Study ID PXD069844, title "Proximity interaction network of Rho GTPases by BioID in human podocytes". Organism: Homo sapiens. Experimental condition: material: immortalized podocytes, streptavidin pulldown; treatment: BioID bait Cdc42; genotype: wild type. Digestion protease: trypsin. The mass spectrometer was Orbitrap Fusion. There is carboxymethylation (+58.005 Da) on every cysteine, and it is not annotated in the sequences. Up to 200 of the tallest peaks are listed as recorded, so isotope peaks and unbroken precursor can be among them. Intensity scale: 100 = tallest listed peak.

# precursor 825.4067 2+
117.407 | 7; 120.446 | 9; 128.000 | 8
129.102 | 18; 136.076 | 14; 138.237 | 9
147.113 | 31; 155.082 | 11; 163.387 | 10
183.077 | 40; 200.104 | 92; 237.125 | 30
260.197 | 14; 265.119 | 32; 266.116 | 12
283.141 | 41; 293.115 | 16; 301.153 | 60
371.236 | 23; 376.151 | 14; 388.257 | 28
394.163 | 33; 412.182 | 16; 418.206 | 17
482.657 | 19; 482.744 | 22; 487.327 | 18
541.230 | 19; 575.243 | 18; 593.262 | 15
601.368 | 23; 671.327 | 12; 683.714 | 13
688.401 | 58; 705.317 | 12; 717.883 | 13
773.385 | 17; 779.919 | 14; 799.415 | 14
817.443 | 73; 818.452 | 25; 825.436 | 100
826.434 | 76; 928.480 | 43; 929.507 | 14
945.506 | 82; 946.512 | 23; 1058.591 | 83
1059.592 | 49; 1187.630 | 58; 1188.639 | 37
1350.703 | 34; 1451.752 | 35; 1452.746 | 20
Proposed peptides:
#1 CITDTLQELVNQSK, 90%
Chemical formula: C68H116N18O27S; Theoretical neutral mass: 1648.7978 Da; Error: +0.6 ppm; Backbone bonds with an ion: 6 of 13; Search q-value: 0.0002; From protein: Nuclear pore complex protein Nup155 (NUP155, O75694); Position in protein: 974-987; Residues whose order the peaks leave open: C1-T3, D4-T5, L9-S13
Peak identities:
1058.591,y9
945.506,y8
817.443,y7
688.401,y6
1059.592,y9+i
928.480,y8-17
147.113,y1
818.452,y7+i
946.512,y8+i
129.102,y1-18
376.151,b3
705.317,b6